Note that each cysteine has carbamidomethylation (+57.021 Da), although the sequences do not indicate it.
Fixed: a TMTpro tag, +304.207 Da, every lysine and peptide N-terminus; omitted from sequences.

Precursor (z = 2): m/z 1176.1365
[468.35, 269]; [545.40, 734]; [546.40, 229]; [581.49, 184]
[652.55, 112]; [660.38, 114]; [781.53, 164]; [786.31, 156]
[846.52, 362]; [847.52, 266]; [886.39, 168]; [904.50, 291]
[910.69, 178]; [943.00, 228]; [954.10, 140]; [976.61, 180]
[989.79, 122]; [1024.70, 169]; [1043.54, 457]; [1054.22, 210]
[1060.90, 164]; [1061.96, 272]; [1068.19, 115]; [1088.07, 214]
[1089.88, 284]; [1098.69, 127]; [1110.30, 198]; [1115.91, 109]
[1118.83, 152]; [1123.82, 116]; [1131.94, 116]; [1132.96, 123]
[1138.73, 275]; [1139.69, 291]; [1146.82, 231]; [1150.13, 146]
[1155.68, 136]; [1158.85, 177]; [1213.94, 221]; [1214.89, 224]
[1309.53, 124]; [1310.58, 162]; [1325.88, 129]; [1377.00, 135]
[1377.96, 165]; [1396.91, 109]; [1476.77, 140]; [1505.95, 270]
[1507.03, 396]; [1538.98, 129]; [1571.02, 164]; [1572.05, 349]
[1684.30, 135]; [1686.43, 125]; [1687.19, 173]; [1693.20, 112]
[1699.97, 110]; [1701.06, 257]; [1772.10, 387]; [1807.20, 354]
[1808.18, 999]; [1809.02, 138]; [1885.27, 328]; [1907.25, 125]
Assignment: YLAEKYEWDVAEAR
Assignment confidence: secure
Also possible: nothing close
PTMs: only the fixed ones; Molecular formula: C96[13C]14H165N21[15N]4O31; Theoretical neutral mass: 2350.2454 Da; Share of listed intensity explained: 28%; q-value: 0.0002; From protein: Elongation factor 2 (EEF2, P13639); Residues: 634-647; Organism: Homo sapiens; Order taken from the database: V10-R14
Annotated peaks:
| m/z | ion |
|---|---|
| 468.35 | b1 |
| 545.40 | y5 |
| 546.40 | y5 13C |
| 581.49 | b2 |
| 652.55 | b3 |
| 660.38 | y6 |
| 781.53 | b4 |
| 786.31 | y10(2+) |
| 846.52 | y7 |
| 1138.73 | y9 |
| 1213.94 | b5 |
| 1377.00 | b6 |
| 1505.95 | b7 |
| 1571.02 | y10 |
| 1699.97 | y11 |
| 1807.20 | b9 |

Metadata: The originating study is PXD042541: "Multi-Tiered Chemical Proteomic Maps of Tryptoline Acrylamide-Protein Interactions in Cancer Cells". Organism of origin: Homo sapiens. Recorded for this sample: strain: Ramos; material: cells. The protease here was trypsin. The fragments were produced by CID. The fragment scans are low resolution (about ±0.5 m/z).